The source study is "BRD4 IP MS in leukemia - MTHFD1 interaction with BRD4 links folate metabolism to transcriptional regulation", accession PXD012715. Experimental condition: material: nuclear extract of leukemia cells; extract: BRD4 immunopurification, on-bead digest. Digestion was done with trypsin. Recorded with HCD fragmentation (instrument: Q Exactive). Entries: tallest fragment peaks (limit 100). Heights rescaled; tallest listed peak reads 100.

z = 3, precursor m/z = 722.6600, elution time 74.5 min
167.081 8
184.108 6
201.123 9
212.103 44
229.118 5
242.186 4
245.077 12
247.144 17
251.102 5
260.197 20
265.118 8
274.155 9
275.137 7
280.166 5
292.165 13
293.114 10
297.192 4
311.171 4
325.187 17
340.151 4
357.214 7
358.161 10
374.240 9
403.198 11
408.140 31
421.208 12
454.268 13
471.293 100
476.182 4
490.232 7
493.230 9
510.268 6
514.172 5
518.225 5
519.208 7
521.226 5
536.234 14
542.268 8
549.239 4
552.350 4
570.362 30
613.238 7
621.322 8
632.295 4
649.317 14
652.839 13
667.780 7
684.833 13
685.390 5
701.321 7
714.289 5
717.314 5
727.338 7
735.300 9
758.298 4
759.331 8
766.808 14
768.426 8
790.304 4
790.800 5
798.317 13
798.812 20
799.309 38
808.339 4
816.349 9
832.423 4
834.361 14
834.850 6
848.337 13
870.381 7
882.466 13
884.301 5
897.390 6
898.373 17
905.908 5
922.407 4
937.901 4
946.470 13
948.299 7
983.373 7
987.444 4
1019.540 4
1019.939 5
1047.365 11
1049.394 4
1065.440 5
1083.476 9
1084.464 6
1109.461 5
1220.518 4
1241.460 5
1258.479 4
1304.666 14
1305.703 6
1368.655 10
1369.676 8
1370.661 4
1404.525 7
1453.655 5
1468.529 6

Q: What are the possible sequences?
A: KYEDIC[Methylthio]PSTHNM[Oxidation]DVPNIK
P(correct): 99%

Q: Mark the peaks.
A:
y_2: 260.197
y_3: 374.240
y_4: 471.293
y_5: 570.362
y_6: 685.390
y_7: 832.423
y_8: 946.470
y_9 2+: 542.268
y_12: 1368.655
y_12 2+: 684.833
y_13 2+: 759.331
y_16 2+: 937.901
b_2: 292.165
b_3: 421.208
b_4: 536.234
b_5: 649.317
b_6: 798.317
b_10: 1220.518
b_11 2+: 667.780
b_13 2+: 798.812
b_14 2+: 848.337
y_2-H2O: 242.186
y_3-NH3: 357.214
y_4-NH3: 454.268
y_7-CH4SO: 768.426
y_8-CH4SO: 882.466
y_9-CH4SO 2+: 510.268
y_12-CH4SO: 1304.666
y_13-CH4SO: 1453.655
y_16-CH4SO 2+: 905.908
b_2-H2O: 274.155
b_2-NH3: 275.137
b_3-H2O: 403.198
b_4-H2O: 518.225
b_4-NH3: 519.208
b_5-NH3: 632.295
b_9-H2O: 1065.440
b_13-NH3 2+: 790.304
a_5: 621.322
internal-PN-CO: 184.108
internal-DI-CO: 201.123
internal-PN: 212.103
internal-DI: 229.118
internal-ED: 245.077
internal-YE-CO: 265.118
internal-YE: 293.114
internal-VPN: 311.171
internal-PNI: 325.187
internal-EDI-H2O: 340.151
internal-EDI: 358.161
internal-YED: 408.140
internal-NM[Oxidation]DV: 476.182
internal-HNM[Oxidation]D: 514.172
internal-YEDI: 521.226
b_13-NH3 2+ isotope: 790.800
b_13 2+ isotope: 799.309

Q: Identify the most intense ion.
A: Peak m/z 471.293 -> y_4: the last 4 residues (PNIK), charge 1+.

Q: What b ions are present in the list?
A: b2, b3, b4, b5, b6, b10, b11, b13 and b14.

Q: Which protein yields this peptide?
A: Eukaryotic translation initiation factor 5A-1 (EIF5A, P63241), residues 68 to 85 (shared; other genes: 2).

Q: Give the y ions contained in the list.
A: y2, y3, y4, y5, y6, y7, y8, y9, y12, y13 and y16.